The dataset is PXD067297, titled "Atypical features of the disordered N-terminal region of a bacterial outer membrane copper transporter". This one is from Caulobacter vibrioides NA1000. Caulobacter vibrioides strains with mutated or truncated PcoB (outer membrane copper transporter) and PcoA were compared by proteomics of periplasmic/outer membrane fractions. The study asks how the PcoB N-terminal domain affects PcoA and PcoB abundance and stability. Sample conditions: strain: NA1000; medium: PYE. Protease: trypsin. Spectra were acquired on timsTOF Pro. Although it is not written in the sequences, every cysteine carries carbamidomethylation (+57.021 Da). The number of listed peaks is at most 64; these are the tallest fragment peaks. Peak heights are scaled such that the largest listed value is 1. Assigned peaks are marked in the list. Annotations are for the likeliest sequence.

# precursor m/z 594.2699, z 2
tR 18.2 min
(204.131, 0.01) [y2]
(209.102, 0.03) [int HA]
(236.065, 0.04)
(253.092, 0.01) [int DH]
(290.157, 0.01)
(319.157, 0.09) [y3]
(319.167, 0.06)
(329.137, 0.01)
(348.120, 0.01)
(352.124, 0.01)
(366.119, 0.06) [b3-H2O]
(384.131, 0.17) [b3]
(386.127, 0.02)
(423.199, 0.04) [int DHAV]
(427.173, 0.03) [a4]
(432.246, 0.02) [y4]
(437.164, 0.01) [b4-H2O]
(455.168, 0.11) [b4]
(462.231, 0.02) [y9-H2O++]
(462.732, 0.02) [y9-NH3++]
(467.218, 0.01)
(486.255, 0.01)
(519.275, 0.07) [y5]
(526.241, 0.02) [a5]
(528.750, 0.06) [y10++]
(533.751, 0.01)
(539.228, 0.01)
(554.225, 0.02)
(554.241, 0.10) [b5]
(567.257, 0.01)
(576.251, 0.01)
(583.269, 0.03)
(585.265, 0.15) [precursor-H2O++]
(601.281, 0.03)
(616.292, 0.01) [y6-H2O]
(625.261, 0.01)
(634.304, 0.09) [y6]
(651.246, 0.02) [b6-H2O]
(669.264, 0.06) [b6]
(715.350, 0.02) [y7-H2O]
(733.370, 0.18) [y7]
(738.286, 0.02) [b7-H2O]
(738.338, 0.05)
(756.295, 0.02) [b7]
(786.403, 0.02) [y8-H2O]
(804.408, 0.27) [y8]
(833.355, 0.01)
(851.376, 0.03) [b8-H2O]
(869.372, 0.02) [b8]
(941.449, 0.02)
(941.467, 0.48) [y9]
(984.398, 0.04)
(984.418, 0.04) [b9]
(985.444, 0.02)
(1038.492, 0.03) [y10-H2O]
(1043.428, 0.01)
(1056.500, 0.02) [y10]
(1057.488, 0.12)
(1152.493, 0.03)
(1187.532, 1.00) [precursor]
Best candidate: MDHAVDSLDGK
How sure: 99%
Other possibilities: n/a
PTMs: none; Molecular formula: C48H78N14O19S; Mass error: -3.0 ppm; Bonds covered: 9 of 10; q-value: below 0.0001; Species: Caulobacter vibrioides; Precursor neutral mass: 1186.525 Da